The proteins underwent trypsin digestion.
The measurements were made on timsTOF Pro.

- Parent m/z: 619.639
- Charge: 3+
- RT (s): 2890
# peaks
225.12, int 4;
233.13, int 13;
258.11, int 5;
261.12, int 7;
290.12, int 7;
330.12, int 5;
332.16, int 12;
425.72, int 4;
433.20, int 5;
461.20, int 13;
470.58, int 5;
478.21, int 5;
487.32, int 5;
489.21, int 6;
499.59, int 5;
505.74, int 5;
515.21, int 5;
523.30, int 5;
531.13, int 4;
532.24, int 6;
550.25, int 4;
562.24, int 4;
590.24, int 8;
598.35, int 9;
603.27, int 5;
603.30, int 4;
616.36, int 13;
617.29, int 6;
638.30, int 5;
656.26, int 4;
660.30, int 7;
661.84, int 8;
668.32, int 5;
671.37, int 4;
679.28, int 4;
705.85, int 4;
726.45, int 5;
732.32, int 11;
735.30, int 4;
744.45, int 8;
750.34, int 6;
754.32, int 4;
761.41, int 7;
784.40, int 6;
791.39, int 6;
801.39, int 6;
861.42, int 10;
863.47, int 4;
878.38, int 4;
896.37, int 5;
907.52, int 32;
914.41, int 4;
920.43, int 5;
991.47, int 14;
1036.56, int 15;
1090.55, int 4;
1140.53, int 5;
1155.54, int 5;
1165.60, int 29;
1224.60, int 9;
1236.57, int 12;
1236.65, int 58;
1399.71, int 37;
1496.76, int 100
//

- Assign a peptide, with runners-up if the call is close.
  SMAAPYAEEYKEQLVK
Certainty: almost certain

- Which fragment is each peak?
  {"258.11": "int(EQ)", "290.12": "b3", "332.16": "int(APY)", "461.20": "int(PYAE)", "487.32": "y4", "550.25": "int(EEYK)", "598.35": "y5-H2O", "616.36": "y5", "726.45": "y6-H2O", "744.45": "y6", "784.40": "y13²⁺", "907.52": "y7", "1036.56": "y8", "1165.60": "y9", "1236.65": "y10", "1399.71": "y11", "1496.76": "y12"}

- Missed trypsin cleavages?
  1 skipped, after K11.

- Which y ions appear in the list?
  y4, y5, y6, y7, y8, y9, y10, y11, y12 and y13.

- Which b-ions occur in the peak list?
  b3.

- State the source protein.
  Apolipoprotein A-I (LOC113077258, A0A6P6N8U2, Carassius auratus), residues 203 to 218.